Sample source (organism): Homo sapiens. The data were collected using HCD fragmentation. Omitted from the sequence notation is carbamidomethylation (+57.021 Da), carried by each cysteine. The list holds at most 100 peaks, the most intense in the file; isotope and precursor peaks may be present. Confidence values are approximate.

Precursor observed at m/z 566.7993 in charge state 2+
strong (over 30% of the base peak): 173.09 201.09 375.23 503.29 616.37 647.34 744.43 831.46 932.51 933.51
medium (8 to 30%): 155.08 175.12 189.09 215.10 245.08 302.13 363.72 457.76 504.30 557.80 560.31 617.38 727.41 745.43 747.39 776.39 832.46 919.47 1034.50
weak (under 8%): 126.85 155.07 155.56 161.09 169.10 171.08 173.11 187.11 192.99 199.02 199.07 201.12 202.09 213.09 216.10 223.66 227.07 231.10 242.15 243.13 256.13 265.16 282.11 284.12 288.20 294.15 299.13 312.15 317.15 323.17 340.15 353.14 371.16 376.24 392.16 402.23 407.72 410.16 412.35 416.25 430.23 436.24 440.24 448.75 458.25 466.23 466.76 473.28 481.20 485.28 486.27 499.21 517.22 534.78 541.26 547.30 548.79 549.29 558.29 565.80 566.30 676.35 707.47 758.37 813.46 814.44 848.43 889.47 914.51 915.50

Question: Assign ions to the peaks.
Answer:
mz,ion
161.09,int. TS-CO
171.08,int. TS-H2O
173.09,a2
175.12,y1
189.09,int. TS
201.09,b2
201.12,int. SI
202.09,b2 isotope
213.09,int. Q[Deamidated]T-H2O
216.10,int. SQ
231.10,int. Q[Deamidated]T
242.15,int. QI
284.12,b3-H2O
288.20,y2
299.13,int. TSQ-H2O
302.13,b3
317.15,int. TSQ
363.72,y6-H2O++
371.16,b4-H2O
375.23,y3
376.24,y3 isotope
407.72,y7-NH3++
457.76,y8-H2O++
458.25,y8-NH3++
466.76,y8++
485.28,y4-H2O
486.27,y4-NH3
499.21,b5-H2O
503.29,y4
504.30,y4 isotope
517.22,b5
557.80,precursor-H2O++
558.29,precursor-H2O++ isotope
616.37,y5
617.38,y5 isotope
727.41,y6-NH3
744.43,y6
745.43,y6 isotope
758.37,b7
813.46,y7-H2O
814.44,y7-NH3
831.46,y7
832.46,y7 isotope
932.51,y8
933.51,y8 isotope

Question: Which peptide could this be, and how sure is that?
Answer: AQ[Deamidated]TSQIQSIR (99%)

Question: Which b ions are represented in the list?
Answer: b2, b3, b5 and b7.

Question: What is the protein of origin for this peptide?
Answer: Beta-crystallin A3 (CRYBA1, P05813), residues 202 to 211.

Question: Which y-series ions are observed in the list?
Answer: y1, y2, y3, y4, y5, y6, y7 and y8.

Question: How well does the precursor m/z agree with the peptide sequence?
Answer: The error is -3.8 ppm relative to the theoretical m/z of 566.8015.